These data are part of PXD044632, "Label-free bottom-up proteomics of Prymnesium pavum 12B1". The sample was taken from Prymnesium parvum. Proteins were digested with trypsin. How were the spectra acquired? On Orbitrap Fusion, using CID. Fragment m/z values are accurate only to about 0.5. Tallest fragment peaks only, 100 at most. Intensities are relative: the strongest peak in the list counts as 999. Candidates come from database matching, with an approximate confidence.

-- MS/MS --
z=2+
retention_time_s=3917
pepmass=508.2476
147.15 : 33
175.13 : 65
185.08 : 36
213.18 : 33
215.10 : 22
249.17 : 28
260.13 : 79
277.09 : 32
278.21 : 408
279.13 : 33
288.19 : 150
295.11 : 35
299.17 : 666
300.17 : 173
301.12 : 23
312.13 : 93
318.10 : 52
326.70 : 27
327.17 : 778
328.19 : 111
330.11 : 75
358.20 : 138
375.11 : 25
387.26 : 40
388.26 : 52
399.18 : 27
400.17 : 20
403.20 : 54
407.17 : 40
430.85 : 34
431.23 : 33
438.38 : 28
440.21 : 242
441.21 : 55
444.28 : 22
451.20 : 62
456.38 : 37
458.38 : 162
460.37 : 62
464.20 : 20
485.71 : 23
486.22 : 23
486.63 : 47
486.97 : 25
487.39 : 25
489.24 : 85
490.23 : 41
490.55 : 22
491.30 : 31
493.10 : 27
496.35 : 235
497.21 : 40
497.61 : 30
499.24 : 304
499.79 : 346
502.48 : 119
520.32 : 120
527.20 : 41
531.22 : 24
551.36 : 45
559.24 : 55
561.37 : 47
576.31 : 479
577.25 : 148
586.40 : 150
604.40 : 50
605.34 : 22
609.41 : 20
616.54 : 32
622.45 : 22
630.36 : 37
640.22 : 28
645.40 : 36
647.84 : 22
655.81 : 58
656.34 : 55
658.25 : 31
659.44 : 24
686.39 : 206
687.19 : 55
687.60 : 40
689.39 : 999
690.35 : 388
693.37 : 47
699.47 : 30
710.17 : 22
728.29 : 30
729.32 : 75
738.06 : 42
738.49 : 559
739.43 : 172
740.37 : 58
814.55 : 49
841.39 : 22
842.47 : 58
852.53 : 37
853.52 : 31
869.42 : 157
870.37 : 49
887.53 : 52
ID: YYISMPGGK
Probability: 0.95
PTMs: none; Calculated mass: 1014.4845 Da; Explained intensity: 46%; Bond coverage: 6 of 8; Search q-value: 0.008; Source protein: Deltamethrin resistance protein prag01 domain-containing protein (AB1Y20_010358, A0AB34IR41); Organism: Prymnesium parvum; Measured neutral mass: 1014.481 Da
Peak labels: y1 147.15, a2 299.17, b2 327.17, y4 358.20, b3 440.21, b3 iso1 441.21, y5 489.24, prec-H2O^2 499.24, b4 527.20, y6-NH3 559.24, y6 576.31, y6 iso1 577.25, b5 658.25, y7 689.39, y7 iso1 690.35, y8 852.53, b8 869.42, b8 iso1 870.37